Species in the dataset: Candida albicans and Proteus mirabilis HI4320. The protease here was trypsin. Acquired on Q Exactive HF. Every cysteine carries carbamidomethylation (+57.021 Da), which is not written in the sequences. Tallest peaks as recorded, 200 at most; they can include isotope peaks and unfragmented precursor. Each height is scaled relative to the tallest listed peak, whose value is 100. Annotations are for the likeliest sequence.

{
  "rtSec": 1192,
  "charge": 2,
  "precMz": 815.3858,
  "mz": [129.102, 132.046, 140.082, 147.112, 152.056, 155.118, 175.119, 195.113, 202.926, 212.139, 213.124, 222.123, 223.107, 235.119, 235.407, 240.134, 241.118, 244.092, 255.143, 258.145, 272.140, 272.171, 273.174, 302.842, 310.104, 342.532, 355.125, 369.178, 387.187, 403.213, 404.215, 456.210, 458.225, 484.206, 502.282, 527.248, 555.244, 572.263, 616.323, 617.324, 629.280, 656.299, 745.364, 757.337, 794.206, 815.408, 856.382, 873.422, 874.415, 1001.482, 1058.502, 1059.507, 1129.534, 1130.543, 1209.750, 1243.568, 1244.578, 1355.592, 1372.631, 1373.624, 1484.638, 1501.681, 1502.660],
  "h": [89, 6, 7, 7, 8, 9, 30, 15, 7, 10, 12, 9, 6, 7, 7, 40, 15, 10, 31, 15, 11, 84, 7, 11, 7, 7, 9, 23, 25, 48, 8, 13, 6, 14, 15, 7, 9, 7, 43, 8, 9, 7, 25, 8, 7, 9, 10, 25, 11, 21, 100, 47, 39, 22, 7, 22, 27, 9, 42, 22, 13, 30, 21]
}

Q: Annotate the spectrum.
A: 175.12 -> y1 | 272.17 -> y2 | 403.21 -> y3 | 502.28 -> y4 | 616.32 -> y5 | 745.36 -> y6 | 873.42 -> y7 | 1001.48 -> y8 | 1058.50 -> y9 | 1129.53 -> y10 | 1243.57 -> y11 | 1372.63 -> y12 | 1501.68 -> y13 | 258.15 -> b2 | 387.19 -> b3 | 572.26 -> b5 | 629.28 -> b6 | 757.34 -> b7 | 255.14 -> y2-NH3 | 856.38 -> y7-NH3 | 1355.59 -> y12-NH3 | 1484.64 -> y13-NH3 | 240.13 -> b2-H2O | 241.12 -> b2-NH3 | 369.18 -> b3-H2O | 484.21 -> b4-NH3 | 555.24 -> b5-NH3 | 244.09 -> EN internal | 273.17 -> y2 isotope | 404.22 -> y3 isotope | 617.32 -> y5 isotope | 1059.51 -> y9 isotope | 1130.54 -> y10 isotope | 1244.58 -> y11 isotope | 1373.62 -> y12 isotope

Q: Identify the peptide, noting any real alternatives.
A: KEENAGQQENVMPR [confident, 99%]

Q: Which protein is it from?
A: Ribonuclease E (rne, B4ETC0, Proteus mirabilis), residues 800 to 813.